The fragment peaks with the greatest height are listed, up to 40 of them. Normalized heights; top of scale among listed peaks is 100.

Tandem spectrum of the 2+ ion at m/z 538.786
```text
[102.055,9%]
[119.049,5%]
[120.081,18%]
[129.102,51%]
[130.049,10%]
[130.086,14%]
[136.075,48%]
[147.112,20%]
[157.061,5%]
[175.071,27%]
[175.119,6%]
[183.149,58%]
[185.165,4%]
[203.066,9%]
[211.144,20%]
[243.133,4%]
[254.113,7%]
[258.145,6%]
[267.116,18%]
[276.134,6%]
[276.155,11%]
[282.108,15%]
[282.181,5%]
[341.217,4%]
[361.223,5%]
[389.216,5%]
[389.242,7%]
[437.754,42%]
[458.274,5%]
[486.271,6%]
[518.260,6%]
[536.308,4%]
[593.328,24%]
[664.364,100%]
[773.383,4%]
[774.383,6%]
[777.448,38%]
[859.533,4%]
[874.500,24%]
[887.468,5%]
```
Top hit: DSPIAGFLQ[+0.9840]K
Confidence in the match: high
PTMs: deamidation on Q9
Share of listed intensity explained: 77%
Bonds covered: 8 of 9
From protein: Methylmalonyl-CoA epimerase, mitochondrial (MCEE, Q96PE7)
Residues: 105-114
Taxon: Homo sapiens
Precursor neutral mass: 1075.557 Da
Order taken from the database: D1-S2
Peak identities: 147.112 [y1]; 276.155 [y2]; 389.242 [y3]; 536.308 [y4]; 593.328 [y5]; 664.364 [y6]; 777.448 [y7]; 874.500 [y8]; 437.754 [y8(2+)]; 203.066 [b2]; 129.102 [y1-H2O]; 130.086 [y1-NH3]; 258.145 [y2-H2O]; 282.108 [b3-H2O]; 175.071 [a2]; 183.149 [PI-CO internal]; 211.144 [PI internal]; 243.133 [LQ[+0.9840] internal]; 276.134 [AGF internal]; 282.181 [PIA internal]; 389.216 [IAGF internal]; 486.271 [PIAGF internal]; 120.081 [imm(F)]

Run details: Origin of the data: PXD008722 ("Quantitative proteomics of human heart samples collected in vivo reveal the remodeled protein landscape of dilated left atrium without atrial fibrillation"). Sample source (organism): Homo sapiens. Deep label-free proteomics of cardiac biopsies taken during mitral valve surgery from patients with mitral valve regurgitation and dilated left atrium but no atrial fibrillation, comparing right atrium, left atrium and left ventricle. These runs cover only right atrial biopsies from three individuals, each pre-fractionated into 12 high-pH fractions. Recorded for this sample: material: right atrium biopsy; clinical group: mitral valve regurgitation; fraction: 12. The proteins had been digested by trypsin. Spectra from Q Exactive, fragmentation method HCD.